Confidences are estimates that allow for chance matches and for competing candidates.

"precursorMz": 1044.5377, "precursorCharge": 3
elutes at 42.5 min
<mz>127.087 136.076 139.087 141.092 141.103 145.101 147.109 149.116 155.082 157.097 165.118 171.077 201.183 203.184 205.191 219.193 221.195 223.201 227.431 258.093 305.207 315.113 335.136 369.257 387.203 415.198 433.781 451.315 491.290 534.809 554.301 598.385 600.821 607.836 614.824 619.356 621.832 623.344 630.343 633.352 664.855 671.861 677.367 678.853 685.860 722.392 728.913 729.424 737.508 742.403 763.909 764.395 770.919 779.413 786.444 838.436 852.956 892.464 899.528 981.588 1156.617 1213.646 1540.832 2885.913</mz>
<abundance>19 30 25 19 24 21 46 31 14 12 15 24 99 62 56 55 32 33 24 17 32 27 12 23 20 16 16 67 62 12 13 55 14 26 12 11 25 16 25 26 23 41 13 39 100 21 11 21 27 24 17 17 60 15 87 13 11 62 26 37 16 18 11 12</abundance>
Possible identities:
1) [+304.2054]-K[+304.2054]EDSC[+71.0371]QLGYSQGPC[+57.0215]LGMFK[+304.2054] - good
Formula: C115[13C]21H219N34[15N]3O40S3; Calculated mass: 3130.6018 Da; Precursor mass error: -3.4 ppm; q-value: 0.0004; Order taken from the database: Y9-Q11, P13-C14
Peak identities:
451.32: y1 +K[+304.2054]
598.39: y2 +F
729.42: y3 +M
786.44: y4 +G
899.53: y5 +L
1156.62: y7 +PC[+57.0215]
1213.65: y8 +G
737.51: b1 +[+304.2054]-K[+304.2054]
369.26: b1 2+
433.78: b2 2+ +E
981.59: b3 +D
491.29: b3 2+
534.81: b4 2+ +S
621.83: b5 2+ +C[+71.0371]
685.86: b6 2+ +Q
742.40: b7 2+ +L
1540.83: b8 +G
770.92: b8 2+
315.11: int GPC[+57.0215]
136.08: immonium Y

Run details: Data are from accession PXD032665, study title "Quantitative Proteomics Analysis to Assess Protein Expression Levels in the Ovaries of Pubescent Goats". The material is from Capra hircus. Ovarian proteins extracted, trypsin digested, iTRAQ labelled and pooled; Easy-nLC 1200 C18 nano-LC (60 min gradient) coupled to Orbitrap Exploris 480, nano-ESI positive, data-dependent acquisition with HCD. Experimental condition: strain: Anhui white goat; material: ovary; itraq mix: prepubertal and pubertal ovaries. Protease: trypsin.